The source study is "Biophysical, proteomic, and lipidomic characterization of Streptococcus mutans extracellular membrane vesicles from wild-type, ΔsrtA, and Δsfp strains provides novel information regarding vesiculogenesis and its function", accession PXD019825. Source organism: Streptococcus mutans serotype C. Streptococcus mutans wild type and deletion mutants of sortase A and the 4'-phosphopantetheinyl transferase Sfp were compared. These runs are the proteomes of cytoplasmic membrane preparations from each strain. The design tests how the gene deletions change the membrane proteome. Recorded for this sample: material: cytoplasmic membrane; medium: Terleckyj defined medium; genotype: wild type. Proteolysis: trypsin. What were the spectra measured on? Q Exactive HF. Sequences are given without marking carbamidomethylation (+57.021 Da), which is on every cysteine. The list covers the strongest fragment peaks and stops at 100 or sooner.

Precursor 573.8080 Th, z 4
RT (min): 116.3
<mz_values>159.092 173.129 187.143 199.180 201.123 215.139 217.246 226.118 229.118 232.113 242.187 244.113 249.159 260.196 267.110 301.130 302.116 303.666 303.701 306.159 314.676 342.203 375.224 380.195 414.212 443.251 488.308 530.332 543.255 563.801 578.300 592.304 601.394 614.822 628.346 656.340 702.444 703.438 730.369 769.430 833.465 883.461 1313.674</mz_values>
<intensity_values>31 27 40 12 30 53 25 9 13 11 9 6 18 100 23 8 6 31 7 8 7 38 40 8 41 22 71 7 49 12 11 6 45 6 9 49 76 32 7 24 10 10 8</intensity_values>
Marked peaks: 159.09 is W immonium | 187.14 is internal-TL-CO | 201.12 is internal-ID-CO | 215.14 is internal-TL | 229.12 is internal-ID | 242.19 is y2-H2O | 249.16 is a2 | 260.20 is y2 | 267.11 is internal-HE | 301.13 is internal-YH | 302.12 is internal-DW | 342.20 is internal-LID | 375.22 is y3 | 380.20 is internal-HEL | 414.21 is b3 | 443.25 is internal-TLID | 488.31 is y4 | 543.26 is b4 | 563.80 is b9²⁺ | 601.39 is y5 | 628.35 is a5 | 656.34 is b5 | 702.44 is y6 | 730.37 is b11²⁺ | 769.43 is b6 | 833.47 is y7 | 883.46 is b7
Peptide: LYHELINKDWFMTLIDLK
Assignment confidence: 99%
Mods: none
Elemental formula: C109H166N24O28S
Calculated monoisotopic mass: 2291.2024 Da
Error: +0.2 ppm
Bonds covered: 12 of 17
Protein match: Alpha-1,4 glucan phosphorylase (glgP, A0AAX1K2T9)
Organism: Streptococcus mutans
Residues whose order the peaks leave open: L1-H3, K8-D9, W10-F11, L17-K18